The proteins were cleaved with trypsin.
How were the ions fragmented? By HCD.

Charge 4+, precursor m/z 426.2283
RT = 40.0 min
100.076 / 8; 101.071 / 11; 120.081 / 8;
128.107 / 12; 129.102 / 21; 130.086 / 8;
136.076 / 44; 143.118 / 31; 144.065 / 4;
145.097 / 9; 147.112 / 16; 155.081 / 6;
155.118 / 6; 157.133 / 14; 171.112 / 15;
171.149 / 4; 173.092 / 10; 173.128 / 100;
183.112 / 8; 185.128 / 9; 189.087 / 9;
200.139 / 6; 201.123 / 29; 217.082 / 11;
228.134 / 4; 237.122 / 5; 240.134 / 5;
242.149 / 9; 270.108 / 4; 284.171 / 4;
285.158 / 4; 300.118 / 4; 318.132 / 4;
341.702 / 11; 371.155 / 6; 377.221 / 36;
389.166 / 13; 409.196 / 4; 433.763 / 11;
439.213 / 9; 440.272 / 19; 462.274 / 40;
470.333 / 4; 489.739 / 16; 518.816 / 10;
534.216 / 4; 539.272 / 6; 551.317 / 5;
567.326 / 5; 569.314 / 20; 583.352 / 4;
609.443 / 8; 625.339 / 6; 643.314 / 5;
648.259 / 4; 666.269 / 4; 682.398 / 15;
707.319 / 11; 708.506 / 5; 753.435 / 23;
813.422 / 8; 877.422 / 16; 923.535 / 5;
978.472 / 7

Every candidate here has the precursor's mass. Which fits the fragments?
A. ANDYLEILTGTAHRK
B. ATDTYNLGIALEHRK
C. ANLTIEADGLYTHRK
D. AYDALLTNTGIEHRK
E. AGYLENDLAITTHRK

The answer is ATDTYNLGIALEHRK, option B. Tally of matched b and y ions: 2 for A, 15 for B, 2 for C, 7 for D and 2 for E.

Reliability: 99%
Fragment assignments:
147.112: y1
440.272: y3
569.314: y4
285.158: y4++
682.398: y5
341.702: y5++
753.435: y6
377.221: y6++
433.763: y7++
923.535: y8
462.274: y8++
518.816: y9++
173.092: b2
389.166: b4
666.269: b6
129.102: y1-H2O
130.086: y1-NH3
567.326: y10-NH3++
155.081: b2-H2O
270.108: b3-H2O
371.155: b4-H2O
534.216: b5-H2O
648.259: b6-H2O
145.097: a2
143.118: int(LG-CO)
157.133: int(IA-CO)
171.112: int(LG)
185.128: int(IA)
189.087: int(TD-CO)
200.139: int(NL-CO)
217.082: int(TD)
228.134: int(NL)
242.149: int(GIA)
136.076: Y immonium